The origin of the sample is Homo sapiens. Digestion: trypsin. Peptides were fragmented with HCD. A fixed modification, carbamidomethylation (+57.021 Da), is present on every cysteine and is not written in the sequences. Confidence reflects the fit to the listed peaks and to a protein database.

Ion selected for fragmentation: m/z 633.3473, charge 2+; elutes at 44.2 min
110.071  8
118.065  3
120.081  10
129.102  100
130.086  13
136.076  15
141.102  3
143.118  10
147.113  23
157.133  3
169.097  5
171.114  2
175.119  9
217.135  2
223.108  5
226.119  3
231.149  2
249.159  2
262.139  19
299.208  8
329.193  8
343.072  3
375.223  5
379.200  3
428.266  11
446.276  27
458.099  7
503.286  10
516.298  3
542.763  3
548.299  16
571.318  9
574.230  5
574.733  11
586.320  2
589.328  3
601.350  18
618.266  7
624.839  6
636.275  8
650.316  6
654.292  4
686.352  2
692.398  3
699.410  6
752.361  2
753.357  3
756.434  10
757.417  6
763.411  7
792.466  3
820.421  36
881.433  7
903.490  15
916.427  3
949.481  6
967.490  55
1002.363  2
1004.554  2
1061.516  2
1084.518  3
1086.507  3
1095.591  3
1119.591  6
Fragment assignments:
147.113  y1+
262.139  y2+
375.223  y3+
503.286  y4+
650.316  y5+
820.421  y7+
967.490  y8+
1095.591  y9+
548.299  y9++
171.114  b2+
299.208  b3+
446.276  b4+
763.411  b7+
1004.554  b9+
1119.591  b10+
129.102  y1-H2O+
130.086  y1-NH3+
586.320  y5-CH4SO+
903.490  y8-CH4SO+
949.481  y8-H2O+
516.298  y9-CH4SO++
428.266  b4-H2O+
143.118  a2+
601.350  precursor-CH4SO++
624.839  precursor-NH3++
120.081  imm(F)
Leading candidate: GLKFGLM[Oxidation]QLDK, probability 0.99
Molecular formula: C57H96N14O16S
Bond coverage: 8 of 10
Source protein: Lysozyme g-like protein 2 (LYG2, Q86SG7)
Neutral mass: 1264.680 Da